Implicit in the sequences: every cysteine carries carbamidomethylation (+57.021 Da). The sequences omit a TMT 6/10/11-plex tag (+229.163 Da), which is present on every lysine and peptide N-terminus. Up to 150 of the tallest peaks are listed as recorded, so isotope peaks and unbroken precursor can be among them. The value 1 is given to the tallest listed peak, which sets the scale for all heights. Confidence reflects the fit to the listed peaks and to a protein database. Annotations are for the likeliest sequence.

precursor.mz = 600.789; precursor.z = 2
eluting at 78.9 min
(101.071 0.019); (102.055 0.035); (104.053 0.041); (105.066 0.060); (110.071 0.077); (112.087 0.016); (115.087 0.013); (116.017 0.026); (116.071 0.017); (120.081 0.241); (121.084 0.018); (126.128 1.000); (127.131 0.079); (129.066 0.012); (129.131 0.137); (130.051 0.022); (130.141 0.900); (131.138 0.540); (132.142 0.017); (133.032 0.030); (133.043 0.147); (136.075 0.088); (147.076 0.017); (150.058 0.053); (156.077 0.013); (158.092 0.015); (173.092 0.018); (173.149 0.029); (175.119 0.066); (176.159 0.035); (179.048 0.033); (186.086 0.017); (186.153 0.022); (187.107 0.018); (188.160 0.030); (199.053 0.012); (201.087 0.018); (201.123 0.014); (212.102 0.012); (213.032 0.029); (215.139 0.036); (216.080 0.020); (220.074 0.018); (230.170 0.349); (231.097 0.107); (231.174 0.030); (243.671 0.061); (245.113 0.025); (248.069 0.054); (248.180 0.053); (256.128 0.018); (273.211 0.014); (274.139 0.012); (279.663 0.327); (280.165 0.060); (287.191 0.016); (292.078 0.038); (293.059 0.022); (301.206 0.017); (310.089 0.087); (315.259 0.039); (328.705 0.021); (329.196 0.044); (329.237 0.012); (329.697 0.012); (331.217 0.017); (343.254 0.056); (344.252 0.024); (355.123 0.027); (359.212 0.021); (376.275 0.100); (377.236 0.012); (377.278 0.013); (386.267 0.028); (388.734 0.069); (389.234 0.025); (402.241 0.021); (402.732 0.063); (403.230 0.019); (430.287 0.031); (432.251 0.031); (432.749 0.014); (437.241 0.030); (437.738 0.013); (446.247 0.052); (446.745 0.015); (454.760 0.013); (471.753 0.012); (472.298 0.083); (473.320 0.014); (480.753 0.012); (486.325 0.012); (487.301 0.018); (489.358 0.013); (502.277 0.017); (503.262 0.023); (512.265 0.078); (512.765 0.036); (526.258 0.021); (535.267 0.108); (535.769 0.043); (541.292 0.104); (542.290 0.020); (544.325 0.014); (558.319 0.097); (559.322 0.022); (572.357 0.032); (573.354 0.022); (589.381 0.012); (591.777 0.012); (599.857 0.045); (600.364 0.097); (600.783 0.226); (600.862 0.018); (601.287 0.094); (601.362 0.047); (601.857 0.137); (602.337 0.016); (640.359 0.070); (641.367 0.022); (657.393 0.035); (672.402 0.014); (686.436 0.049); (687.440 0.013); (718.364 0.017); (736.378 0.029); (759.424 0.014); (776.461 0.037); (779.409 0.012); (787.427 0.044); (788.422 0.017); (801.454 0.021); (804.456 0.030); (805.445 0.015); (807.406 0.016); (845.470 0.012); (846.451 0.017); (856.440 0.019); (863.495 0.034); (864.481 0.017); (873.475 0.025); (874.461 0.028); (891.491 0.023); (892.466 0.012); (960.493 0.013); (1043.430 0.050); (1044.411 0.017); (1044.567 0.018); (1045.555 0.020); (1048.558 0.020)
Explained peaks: M immonium 104.05 | R-NH3 immonium 112.09 | F immonium 120.08 | F immonium M+1 121.08 | reporter 126.13 | reporter 127.13 | reporter 129.13 | reporter 130.14 | reporter 131.14 | reporter M+1 132.14 | C(cam) immonium 133.04 | y1 150.06 | whole tag 230.17 | whole tag M+1 231.17 | y2-H2O 292.08 | y2 310.09 | b4++ 329.20 | b4++ M+1 329.70 | b1 386.27 | b5++ 402.73 | b5++ M+1 403.23 | b6-H2O++ 437.24 | b6-H2O++ M+1 437.74 | b6++ 446.25 | b6++ M+1 446.75 | b7++ 526.26 | b3-NH3 541.29 | b3-NH3 M+1 542.29 | b3 558.32 | b3 M+1 559.32 | b4-NH3 640.36 | b4-NH3 M+1 641.37 | b4 657.39 | a5 776.46 | b5-NH3 787.43 | b5 804.46 | a6 863.50 | b6-H2O 873.48 | b6-NH3 874.46 | b6 891.49
Proposed peptides: {"RGDVFSCM": "98%"}
Chemical formula: C47[13C]4H82N13[15N]O15S2
Explained intensity: 54%
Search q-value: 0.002
Neutral mass: 1199.563 Da
Specificity: one end was not made by the enzyme

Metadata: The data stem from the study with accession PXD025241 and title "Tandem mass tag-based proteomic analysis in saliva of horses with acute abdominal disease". The sample analysed here came from Equus caballus. The study asks how the salivary proteome of horses changes with acute abdominal disease, to find possible biomarkers. Saliva from diseased horses and healthy horses was labelled with TMT 6-plex and run in multiplexed sets, each containing a pooled internal standard. The proteins had been digested by trypsin. Data acquired on Q Exactive Plus.